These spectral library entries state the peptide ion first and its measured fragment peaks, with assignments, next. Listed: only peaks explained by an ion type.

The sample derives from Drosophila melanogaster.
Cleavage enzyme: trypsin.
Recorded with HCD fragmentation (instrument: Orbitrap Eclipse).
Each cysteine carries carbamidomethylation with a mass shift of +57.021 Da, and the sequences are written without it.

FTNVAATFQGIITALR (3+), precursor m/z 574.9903
143.117,522 int(VA-CO)
171.113,468 int(VA)
175.119,1559 y1
186.123,769 int(NV-CO)
214.118,595 int(NV)
216.098,766 int(TN)
221.128,1591 a2
231.112,370 b2-H2O
242.150,524 int(VAA)
244.128,297 int(AAT)
249.123,1115 b2
271.177,627 y2-NH3
276.134,1052 int(FQ)
285.156,408 int(NVA)
286.177,280 int(ITA)
288.203,543 y2
315.166,490 int(TNV)
345.155,431 b3-H2O
356.193,292 int(NVAA)
359.240,1405 y3
363.166,1058 b3
377.181,293 int(TFQ)
386.204,417 int(TNVA)
427.265,791 y8-H2O++
434.202,349 int(TFQG)
434.239,729 a4
443.260,359 y4-NH3
460.287,5938 y4
462.234,1003 b4
505.275,307 a5
533.271,688 b5
573.371,9463 y5
586.298,334 b6-H2O
587.284,502 b6-NH3
604.308,726 b6
686.455,1591 y6
687.345,1747 b7-H2O
705.355,1080 b7
743.476,10000 y7
834.407,320 b8-H2O
854.508,1472 y8-NH3
871.533,2407 y8
1018.599,663 y9
1019.491,342 b10-H2O
1037.502,778 b10
1119.646,380 y10
Certainty: 99%

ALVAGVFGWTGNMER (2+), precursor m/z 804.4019
143.118,518 int(VA-CO)
157.133,1991 a2
159.092,2443 imm(W)
171.113,727 int(VA)
175.119,1110 y1
185.128,3645 b2
228.134,1990 int(VAG)
284.197,2360 b3
304.164,310 y2
341.218,473 int(LVAG)
355.235,350 b4
384.261,1278 a5
412.256,2103 b5
483.329,496 a6
511.325,561 b6
606.267,1266 y5
707.314,2186 y6
893.393,1919 y7
950.415,6685 y8
1097.483,10000 y9
1196.552,1399 y10
1253.573,4976 y11
1324.609,3564 y12
1423.680,798 y13
Certainty: 99%